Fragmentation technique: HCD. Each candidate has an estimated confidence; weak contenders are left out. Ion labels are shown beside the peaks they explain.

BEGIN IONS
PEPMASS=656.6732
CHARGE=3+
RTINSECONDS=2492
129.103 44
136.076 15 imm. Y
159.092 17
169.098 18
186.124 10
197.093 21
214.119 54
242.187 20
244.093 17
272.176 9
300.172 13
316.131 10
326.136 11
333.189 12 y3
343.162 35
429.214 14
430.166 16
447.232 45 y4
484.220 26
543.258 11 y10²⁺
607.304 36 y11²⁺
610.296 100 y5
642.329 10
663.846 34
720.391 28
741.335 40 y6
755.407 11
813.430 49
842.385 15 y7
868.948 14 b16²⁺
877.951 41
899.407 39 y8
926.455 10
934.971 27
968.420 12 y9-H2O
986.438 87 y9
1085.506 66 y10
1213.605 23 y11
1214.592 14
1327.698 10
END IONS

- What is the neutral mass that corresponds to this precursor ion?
  The calculation (m/z − 1.00728) × 3 returns 1966.998 Da.

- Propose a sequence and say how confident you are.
  RINTGGRKVSGTMYNTGR
Posterior probability: 0.90

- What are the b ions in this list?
  b16.

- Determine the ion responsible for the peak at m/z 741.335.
  m/z: 741.335 | Ion: y6 | Description: the last 6 residues (MYNTGR), charge 1+

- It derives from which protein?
  Carbonic anhydrase-related protein 10 (CA10, Q9NS85), residues 86 to 103.